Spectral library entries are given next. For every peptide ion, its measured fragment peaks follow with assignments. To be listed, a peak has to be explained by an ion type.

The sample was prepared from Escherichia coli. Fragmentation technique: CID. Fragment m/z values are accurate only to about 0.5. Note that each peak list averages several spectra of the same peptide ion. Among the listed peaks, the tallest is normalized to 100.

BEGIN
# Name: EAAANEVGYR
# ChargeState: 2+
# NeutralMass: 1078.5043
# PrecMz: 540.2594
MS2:
* peak_mz = 175.10; int = 16; ann = y1+
* peak_mz = 325.20; int = 17; ann = b4-H2O+
* peak_mz = 338.20; int = 13; ann = y2+
* peak_mz = 343.20; int = 6; ann = b4+
* peak_mz = 395.30; int = 100; ann = y3+
* peak_mz = 396.30; int = 20; ann = y3+ iso1
* peak_mz = 439.20; int = 13; ann = b5-H2O+
* peak_mz = 440.20; int = 15; ann = b5-NH3+ or y8++
* peak_mz = 494.40; int = 46; ann = y4+
* peak_mz = 495.40; int = 11; ann = y4+ iso1
* peak_mz = 568.40; int = 41; ann = b6-H2O+
* peak_mz = 623.40; int = 31; ann = y5+
* peak_mz = 624.50; int = 11; ann = y5+ iso1
* peak_mz = 685.40; int = 4; ann = b7+
* peak_mz = 737.50; int = 43; ann = y6+
* peak_mz = 738.50; int = 16; ann = y6+ iso1
* peak_mz = 808.40; int = 12; ann = y7+
* peak_mz = 809.60; int = 6; ann = y7+ iso1
* peak_mz = 879.40; int = 12; ann = y8+
END
Match confidence: 99%

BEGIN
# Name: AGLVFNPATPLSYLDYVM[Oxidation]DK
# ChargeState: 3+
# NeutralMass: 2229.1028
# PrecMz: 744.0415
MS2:
* peak_mz = 409.30; int = 11; ann = y3+
* peak_mz = 508.30; int = 11; ann = y4+
* peak_mz = 585.20; int = 23; ann = b12++ or b6-NH3+
* peak_mz = 602.40; int = 19; ann = b6+
* peak_mz = 657.60; int = 33; ann = b13-H2O++
* peak_mz = 666.40; int = 8; ann = b13++
* peak_mz = 671.40; int = 32; ann = y5+
* peak_mz = 672.30; int = 8; ann = y5+ iso1
* peak_mz = 680.60; int = 62; ann = y11++
* peak_mz = 714.20; int = 8; ann = b14-H2O++
* peak_mz = 786.30; int = 100; ann = y6+
* peak_mz = 787.30; int = 29; ann = y6+ iso1
* peak_mz = 815.10; int = 87; ann = y14++
* peak_mz = 843.40; int = 7; ann = a9+
* peak_mz = 862.10; int = 9; ann = b16++
* peak_mz = 871.60; int = 52; ann = b9+
* peak_mz = 872.50; int = 33; ann = b9+ iso1
* peak_mz = 899.40; int = 41; ann = y7+
* peak_mz = 900.50; int = 12; ann = y7+ iso1
* peak_mz = 911.60; int = 25; ann = b17++
* peak_mz = 936.70; int = 12; ann = y16-H2O++
* peak_mz = 945.70; int = 54; ann = y16++
* peak_mz = 985.30; int = 9; ann = b18++
* peak_mz = 1062.40; int = 16; ann = y8+
* peak_mz = 1081.50; int = 11; ann = b11+
* peak_mz = 1149.50; int = 10; ann = y9+
* peak_mz = 1168.60; int = 10; ann = b12+
* peak_mz = 1331.60; int = 15; ann = b13+
* peak_mz = 1332.70; int = 12; ann = b13+ iso1
END
Match confidence: 99%

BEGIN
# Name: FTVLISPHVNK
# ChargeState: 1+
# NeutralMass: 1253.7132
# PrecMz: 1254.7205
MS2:
* peak_mz = 497.30; int = 15; ann = y4+
* peak_mz = 594.30; int = 87; ann = y5+
* peak_mz = 595.40; int = 8; ann = y5+ iso1
* peak_mz = 663.20; int = 16; ann = y6-H2O+
* peak_mz = 664.30; int = 6; ann = y6-H2O+ iso1
* peak_mz = 681.30; int = 43; ann = y6+
* peak_mz = 794.30; int = 21; ann = y7+
* peak_mz = 877.40; int = 9; ann = b8-H2O+
* peak_mz = 895.40; int = 29; ann = b8+
* peak_mz = 896.50; int = 5; ann = b8+ iso1
* peak_mz = 907.50; int = 20; ann = y8+
* peak_mz = 966.50; int = 27; ann = a9+
* peak_mz = 976.40; int = 30; ann = b9-H2O+
* peak_mz = 977.50; int = 8; ann = b9-H2O+ iso1
* peak_mz = 994.40; int = 88; ann = b9+
* peak_mz = 995.40; int = 17; ann = b9+ iso1
* peak_mz = 1006.60; int = 9; ann = y9+
* peak_mz = 1108.40; int = 46; ann = b10+
* peak_mz = 1109.50; int = 14; ann = b10+ iso1
* peak_mz = 1236.60; int = 100; ann = precursor-H2O+
END
Match confidence: 99%

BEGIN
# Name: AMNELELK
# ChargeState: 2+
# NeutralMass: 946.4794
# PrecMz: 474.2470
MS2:
* peak_mz = 202.90; int = 9; ann = b2+
* peak_mz = 242.10; int = 6; ann = y2-H2O+
* peak_mz = 260.10; int = 14; ann = y2+
* peak_mz = 371.10; int = 2; ann = y3-H2O+
* peak_mz = 373.20; int = 3; ann = y6++
* peak_mz = 389.10; int = 5; ann = y3+
* peak_mz = 429.10; int = 2; ann = b4-NH3+
* peak_mz = 438.80; int = 11; ann = y7++
* peak_mz = 446.10; int = 4; ann = b4+
* peak_mz = 502.30; int = 8; ann = y4+
* peak_mz = 503.30; int = 2; ann = y4+ iso1
* peak_mz = 631.30; int = 9; ann = y5+
* peak_mz = 688.10; int = 7; ann = b6+
* peak_mz = 689.20; int = 2; ann = b6+ iso1
* peak_mz = 745.30; int = 100; ann = y6+
* peak_mz = 746.40; int = 18; ann = y6+ iso1
* peak_mz = 784.20; int = 5; ann = b7-NH3+
* peak_mz = 801.30; int = 4; ann = b7+
END
Match confidence: 99%